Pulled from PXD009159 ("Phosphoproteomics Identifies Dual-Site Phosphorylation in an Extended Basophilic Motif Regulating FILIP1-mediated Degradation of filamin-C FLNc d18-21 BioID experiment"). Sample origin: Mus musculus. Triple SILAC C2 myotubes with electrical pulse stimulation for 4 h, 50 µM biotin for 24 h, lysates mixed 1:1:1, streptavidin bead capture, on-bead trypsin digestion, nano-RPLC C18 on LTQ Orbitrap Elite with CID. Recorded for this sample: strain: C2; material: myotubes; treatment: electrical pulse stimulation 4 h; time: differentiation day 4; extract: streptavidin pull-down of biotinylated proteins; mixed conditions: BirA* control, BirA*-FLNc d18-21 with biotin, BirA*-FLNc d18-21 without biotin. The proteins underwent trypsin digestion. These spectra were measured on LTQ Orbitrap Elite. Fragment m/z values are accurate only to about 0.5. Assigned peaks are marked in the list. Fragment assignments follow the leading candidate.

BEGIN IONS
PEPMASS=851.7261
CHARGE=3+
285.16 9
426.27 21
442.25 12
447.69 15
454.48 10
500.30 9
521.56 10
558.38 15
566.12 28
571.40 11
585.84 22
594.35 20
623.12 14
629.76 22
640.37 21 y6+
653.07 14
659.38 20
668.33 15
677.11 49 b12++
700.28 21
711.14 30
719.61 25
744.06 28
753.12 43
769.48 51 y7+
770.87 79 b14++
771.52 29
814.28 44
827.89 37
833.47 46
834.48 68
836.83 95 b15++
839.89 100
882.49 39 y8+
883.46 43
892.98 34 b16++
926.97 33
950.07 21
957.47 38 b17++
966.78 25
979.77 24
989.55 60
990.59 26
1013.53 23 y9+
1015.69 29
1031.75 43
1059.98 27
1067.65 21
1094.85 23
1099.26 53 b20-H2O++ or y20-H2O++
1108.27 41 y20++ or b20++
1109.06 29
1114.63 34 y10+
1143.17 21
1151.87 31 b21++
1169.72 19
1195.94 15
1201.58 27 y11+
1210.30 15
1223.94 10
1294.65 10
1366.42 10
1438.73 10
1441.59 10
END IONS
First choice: SK[Label:13C(6)15N(2)]DHFGLEGDEESTMLEDSVSPK[Label:13C(6)15N(2)]
Certainty: very high, 99%
PTMs: a heavy SILAC label on K2 and a heavy SILAC label on K23; Molecular formula: C94[13C]12H165N23[15N]4O43S; Theoretical neutral mass: 2552.1559 Da; Mass error: +0.2 ppm; Cleavages seen: 7 of 22; From protein: Talin-1 (Tln1, P26039); Neutral mass: 2552.156 Da; Residues the ladder does not order: S1-E12, D18-S21, P22-K23